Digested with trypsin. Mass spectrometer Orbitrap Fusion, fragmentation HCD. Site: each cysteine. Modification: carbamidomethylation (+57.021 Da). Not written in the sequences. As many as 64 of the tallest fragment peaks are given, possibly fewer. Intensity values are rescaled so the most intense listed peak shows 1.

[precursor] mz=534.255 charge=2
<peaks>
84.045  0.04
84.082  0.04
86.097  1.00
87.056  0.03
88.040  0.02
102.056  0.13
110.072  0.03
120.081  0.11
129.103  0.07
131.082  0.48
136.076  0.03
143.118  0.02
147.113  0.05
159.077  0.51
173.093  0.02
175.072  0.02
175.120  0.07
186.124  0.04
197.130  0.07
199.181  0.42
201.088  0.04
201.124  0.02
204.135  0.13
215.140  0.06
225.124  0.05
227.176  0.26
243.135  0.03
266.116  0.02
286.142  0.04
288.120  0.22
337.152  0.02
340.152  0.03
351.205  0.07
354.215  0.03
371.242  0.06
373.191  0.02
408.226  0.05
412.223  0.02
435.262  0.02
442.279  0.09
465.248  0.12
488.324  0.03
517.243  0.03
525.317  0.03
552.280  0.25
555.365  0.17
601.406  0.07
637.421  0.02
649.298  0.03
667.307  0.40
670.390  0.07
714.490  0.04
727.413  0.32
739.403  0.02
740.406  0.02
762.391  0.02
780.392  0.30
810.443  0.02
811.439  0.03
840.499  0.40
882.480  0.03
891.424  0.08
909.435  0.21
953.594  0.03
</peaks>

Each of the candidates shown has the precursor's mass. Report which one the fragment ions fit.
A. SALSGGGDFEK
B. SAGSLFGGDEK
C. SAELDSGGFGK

C

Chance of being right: 0.99
Assignments: 147.113 y1, 204.135 y2, 351.205 y3, 408.226 y4, 465.248 y5, 552.280 y6, 667.307 y7, 780.392 y8, 909.435 y9, 159.077 b2, 288.120 b3, 129.103 y1-H2O, 186.124 y2-H2O, 649.298 y7-H2O, 891.424 y9-H2O, 131.082 a2, 173.093 int. AE-CO, 201.088 int. AE, 215.140 int. EL-CO, 225.124 int. EL-H2O, 243.135 int. EL, 84.045 E-H2O immonium, 84.082 K-NH3 immonium, 86.097 L/I immonium, 88.040 D immonium, 102.056 E immonium, 120.081 F immonium